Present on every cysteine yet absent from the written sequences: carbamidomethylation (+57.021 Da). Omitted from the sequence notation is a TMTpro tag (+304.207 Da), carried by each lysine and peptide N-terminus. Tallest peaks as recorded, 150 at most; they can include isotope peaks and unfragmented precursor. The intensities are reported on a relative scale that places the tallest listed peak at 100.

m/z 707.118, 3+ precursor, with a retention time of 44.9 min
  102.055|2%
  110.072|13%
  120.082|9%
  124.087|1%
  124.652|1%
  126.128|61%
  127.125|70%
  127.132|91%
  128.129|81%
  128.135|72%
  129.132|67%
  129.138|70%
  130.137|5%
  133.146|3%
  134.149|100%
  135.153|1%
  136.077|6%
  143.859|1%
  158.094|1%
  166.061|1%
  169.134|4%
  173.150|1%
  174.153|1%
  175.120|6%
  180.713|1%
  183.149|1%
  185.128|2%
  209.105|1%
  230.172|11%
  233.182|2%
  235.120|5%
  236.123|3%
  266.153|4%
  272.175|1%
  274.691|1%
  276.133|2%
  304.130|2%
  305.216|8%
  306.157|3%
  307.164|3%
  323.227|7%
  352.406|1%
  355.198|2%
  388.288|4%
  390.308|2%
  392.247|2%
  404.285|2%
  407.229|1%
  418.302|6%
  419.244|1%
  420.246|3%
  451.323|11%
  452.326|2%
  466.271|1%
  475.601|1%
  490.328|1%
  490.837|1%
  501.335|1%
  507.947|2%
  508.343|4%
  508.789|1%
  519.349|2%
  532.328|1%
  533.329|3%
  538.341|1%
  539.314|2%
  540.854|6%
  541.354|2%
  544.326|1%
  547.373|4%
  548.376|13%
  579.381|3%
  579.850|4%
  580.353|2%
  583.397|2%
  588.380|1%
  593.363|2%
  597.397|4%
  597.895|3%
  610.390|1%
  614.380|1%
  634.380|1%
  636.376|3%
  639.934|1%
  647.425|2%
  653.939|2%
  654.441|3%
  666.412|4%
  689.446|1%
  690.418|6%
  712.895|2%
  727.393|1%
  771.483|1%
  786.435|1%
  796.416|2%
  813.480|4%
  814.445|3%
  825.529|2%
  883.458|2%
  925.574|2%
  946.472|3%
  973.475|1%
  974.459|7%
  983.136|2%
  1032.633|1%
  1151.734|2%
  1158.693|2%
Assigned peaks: 451.32: y1 +K; 508.34: y2 +G; 579.38: y3 +A; 666.41: y4 +S; 813.48: y5 +F; 418.30: b1 +L; 490.33: b3++ +KE; 540.85: b4++ +T; 597.40: b5++ +L; 653.94: b6++ +L; 588.38: b5-H2O++; 390.31: a1; 102.06: immonium E; 120.08: immonium F; 305.22: cleaved tag; 126.13: reporter ion; 127.13: reporter ion; 127.13: reporter ion; 128.13: reporter ion; 128.14: reporter ion; 129.13: reporter ion; 129.14: reporter ion; 130.14: reporter ion; 133.15: reporter ion; 134.15: reporter ion; 135.15: reporter ion; 452.33: y1 M+1; 541.35: b4++ M+1; 597.90: b5++ M+1
Rank 1: LKETLLFSAGK (firm)
PTMs: only the fixed ones
Chemical formula: C80[13C]21H170N16[15N]6O25
Backbone bonds with an ion: 9 of 10
Measured neutral mass: 2118.332 Da

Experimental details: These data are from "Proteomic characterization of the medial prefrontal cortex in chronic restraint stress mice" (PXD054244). The material is from Mus musculus. Conditions of this sample: material: medial prefrontal cortex. The digest was prepared with trypsin. Instrument used: Orbitrap Fusion Lumos.